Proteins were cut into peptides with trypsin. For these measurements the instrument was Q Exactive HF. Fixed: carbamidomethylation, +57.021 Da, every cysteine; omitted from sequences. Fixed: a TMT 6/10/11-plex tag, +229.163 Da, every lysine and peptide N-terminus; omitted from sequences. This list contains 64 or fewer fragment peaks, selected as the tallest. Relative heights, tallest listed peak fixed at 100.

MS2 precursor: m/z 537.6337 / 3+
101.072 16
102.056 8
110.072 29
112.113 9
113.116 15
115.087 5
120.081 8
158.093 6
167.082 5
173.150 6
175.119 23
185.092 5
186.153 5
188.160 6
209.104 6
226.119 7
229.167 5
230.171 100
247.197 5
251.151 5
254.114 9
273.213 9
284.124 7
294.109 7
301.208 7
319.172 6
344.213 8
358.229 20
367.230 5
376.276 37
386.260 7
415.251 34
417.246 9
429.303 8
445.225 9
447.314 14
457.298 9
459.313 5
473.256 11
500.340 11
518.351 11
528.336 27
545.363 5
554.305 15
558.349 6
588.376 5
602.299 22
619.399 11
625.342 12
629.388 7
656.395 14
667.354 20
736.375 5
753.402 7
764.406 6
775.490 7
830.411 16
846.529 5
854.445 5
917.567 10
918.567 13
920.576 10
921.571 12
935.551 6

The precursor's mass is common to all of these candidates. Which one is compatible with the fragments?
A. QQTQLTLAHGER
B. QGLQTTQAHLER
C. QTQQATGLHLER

QGLQTTQAHLER (B).

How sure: confident
Fragment ions:
m/z 175.119: y1 +R
m/z 417.246: y3 +LE
m/z 554.305: y4 +H
m/z 625.342: y5 +A
m/z 753.402: y6 +Q
m/z 854.445: y7 +T
m/z 358.229: b1 +Q
m/z 415.251: b2 +G
m/z 528.336: b3 +L
m/z 656.395: b4 +Q
m/z 158.093: y1-NH3
m/z 736.375: y6-NH3
m/z 500.340: a3
m/z 101.072: immonium Q
m/z 102.056: immonium E
m/z 110.072: immonium H
m/z 230.171: cleaved tag